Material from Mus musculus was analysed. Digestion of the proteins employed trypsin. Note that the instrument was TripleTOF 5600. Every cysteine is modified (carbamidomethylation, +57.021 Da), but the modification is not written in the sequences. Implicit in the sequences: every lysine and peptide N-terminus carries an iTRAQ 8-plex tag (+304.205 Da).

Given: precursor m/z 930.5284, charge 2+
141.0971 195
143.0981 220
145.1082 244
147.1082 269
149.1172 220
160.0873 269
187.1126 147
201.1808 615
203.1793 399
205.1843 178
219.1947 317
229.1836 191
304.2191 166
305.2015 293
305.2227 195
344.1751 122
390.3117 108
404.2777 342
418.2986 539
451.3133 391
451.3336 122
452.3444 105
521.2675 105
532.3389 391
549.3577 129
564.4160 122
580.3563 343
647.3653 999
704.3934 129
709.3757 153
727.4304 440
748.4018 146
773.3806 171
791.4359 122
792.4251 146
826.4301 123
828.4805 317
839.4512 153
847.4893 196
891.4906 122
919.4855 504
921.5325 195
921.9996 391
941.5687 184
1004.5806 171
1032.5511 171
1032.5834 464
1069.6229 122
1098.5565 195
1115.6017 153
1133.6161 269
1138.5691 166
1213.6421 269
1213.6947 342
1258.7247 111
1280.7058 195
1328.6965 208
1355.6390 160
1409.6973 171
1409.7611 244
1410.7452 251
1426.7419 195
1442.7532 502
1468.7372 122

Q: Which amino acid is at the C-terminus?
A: It is lysine (K).

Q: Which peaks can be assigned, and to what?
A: 418.2986 (b1), 451.3133 (y1), 532.3389 (b2), 580.3563 (y2), 647.3653 (b3), 704.3934 (b4), 727.4304 (y3), 828.4805 (y4), 891.4906 (a6), 919.4855 (b6), 921.5325 (precursor-H2O²⁺), 921.9996 (precursor-NH3²⁺), 941.5687 (y5), 1032.5511 (b7), 1069.6229 (y6), 1115.6017 (b8-H2O), 1133.6161 (b8), 1213.6947 (y8), 1328.6965 (y9), 1409.6973 (b10), 1442.7532 (y10)

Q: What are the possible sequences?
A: LNDGSQITFEK 90%